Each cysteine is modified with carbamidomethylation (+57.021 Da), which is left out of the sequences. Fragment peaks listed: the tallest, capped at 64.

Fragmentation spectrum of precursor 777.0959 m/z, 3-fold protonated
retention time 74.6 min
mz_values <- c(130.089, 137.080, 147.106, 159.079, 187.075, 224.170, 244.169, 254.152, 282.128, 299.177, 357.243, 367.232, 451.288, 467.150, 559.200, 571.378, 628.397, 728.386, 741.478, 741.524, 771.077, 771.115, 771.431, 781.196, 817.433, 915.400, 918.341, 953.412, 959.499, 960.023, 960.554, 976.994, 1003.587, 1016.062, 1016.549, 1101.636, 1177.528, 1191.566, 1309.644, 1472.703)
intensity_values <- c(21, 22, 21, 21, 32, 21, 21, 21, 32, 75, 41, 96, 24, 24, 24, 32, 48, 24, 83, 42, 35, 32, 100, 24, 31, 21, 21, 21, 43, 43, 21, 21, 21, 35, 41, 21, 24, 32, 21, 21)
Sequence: QGLLGENEEKLDYVLGLTLPK, probability 90%
PTMs: none
Calculated mass: 2328.2577 Da
Precursor error: +3.5 ppm
Bond coverage: 7 of 20
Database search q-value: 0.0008
Precursor neutral mass: 2328.266 Da
Stretches of unproven order: Q1-L3, G5-V14, L17-T18, P20-K21
Peaks accounted for: y2+ = 244.169; y3+ = 357.243; y5+ = 571.378; y6+ = 628.397; y7+ = 741.478; y17++ = 959.499; y18++ = 1016.062; b3+ = 299.177; y10-NH3+ = 1101.636; b9-NH3+ = 953.412; b12-NH3+ = 1309.644; b13-NH3+ = 1472.703; precursor-H2O+++ = 771.077; precursor-NH3+++ = 771.431

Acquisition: The proteins underwent trypsin digestion.